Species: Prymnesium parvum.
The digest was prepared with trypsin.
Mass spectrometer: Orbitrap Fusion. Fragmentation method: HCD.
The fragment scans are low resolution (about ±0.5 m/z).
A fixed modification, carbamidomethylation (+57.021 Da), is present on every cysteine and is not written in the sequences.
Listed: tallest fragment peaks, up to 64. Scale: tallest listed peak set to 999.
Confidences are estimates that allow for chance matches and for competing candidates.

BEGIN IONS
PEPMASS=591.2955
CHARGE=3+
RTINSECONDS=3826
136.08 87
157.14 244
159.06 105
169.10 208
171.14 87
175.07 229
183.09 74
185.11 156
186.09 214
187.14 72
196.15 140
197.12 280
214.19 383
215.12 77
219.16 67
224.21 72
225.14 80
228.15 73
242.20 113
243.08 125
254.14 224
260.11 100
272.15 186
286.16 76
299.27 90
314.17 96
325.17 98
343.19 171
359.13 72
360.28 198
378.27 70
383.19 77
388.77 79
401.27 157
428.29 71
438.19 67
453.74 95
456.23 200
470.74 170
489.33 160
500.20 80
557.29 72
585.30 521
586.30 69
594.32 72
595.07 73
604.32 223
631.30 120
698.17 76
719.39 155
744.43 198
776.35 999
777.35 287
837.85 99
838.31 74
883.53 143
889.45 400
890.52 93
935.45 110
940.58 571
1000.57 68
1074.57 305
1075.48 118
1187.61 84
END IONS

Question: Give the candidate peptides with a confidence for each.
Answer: {"PSSALELGQLGDDEGKR": "99%"}

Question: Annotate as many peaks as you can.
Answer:
157.14,a2 or y1-18
175.07,y1
185.11,b2
254.14,b3-18
272.15,b3
286.16,y2-17
325.17,b4-18
343.19,b4
359.13,y10^3+
360.28,y3
378.27,b8^2+
388.77,y7^2+
428.29,a5
438.19,b5-18
456.23,b5
489.33,y4
557.29,a6
594.32,y11^2+
604.32,y5
719.39,y6
776.35,y7
777.35,y7 13C
837.85,y16^2+
883.53,b9
889.45,y8
890.52,y8 13C
1000.57,y9-17
1074.57,y10
1075.48,y10 13C
1187.61,y11